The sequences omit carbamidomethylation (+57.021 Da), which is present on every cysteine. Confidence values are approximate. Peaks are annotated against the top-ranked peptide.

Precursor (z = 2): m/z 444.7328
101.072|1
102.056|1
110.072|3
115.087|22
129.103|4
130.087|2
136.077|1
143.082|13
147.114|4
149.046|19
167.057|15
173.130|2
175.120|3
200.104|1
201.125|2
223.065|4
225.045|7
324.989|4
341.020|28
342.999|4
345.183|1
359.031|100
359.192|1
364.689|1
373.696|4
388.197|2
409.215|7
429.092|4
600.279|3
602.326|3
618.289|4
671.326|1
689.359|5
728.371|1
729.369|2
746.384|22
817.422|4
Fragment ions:
mz,ion
147.11,y1
359.19,y3
602.33,y5
689.36,y6
345.18,y6++
746.38,y7
373.70,y7++
817.42,y8
409.22,y8++
143.08,b2
200.10,b3
129.10,y1-H2O
130.09,y1-NH3
728.37,y7-H2O
364.69,y7-H2O++
115.09,a2
388.20,internal-GSSR
Proposed peptide: AAGSSRPDK, 99%
Elemental formula: C35H61N13O14
Theoretical neutral mass: 887.4461 Da
Species: Bombyx mori
Measured neutral mass: 887.451 Da
Specificity: one end was not made by the enzyme

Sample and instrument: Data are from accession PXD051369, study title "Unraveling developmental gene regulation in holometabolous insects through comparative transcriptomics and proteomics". Derived from Bombyx mori. Sample conditions: material: whole animal; time: egg, freshly laid (white); stage: egg. Digestion enzyme: trypsin. How were the spectra acquired? On Orbitrap Exploris 480, using HCD.